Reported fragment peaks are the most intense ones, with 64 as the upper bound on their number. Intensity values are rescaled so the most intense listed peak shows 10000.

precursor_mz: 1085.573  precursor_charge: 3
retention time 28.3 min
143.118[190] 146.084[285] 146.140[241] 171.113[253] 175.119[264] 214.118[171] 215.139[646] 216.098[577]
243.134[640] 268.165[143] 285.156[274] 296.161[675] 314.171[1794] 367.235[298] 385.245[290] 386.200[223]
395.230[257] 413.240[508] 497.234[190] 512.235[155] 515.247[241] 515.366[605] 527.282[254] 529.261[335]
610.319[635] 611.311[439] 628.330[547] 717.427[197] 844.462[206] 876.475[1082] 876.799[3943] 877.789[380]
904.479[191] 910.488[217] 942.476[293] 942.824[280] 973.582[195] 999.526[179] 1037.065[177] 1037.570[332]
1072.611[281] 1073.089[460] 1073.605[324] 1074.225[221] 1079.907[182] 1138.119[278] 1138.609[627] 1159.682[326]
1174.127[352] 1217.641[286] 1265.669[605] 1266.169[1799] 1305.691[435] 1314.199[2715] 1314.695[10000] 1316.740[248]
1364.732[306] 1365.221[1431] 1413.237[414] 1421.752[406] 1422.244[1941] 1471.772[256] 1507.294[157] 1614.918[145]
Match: no confident match
Precursor neutral mass: 3253.697 Da

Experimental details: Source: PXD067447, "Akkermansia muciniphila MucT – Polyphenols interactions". Organism(s): Akkermansia muciniphila ATCC BAA-835. Sample conditions: strain: MucT (ATCC BAA-835); material: cells; medium: basal medium; treatment: vehicle control; time: 21 h. Proteins were cut into peptides with trypsin. Which instrument and fragmentation? Orbitrap Exploris 480 and HCD.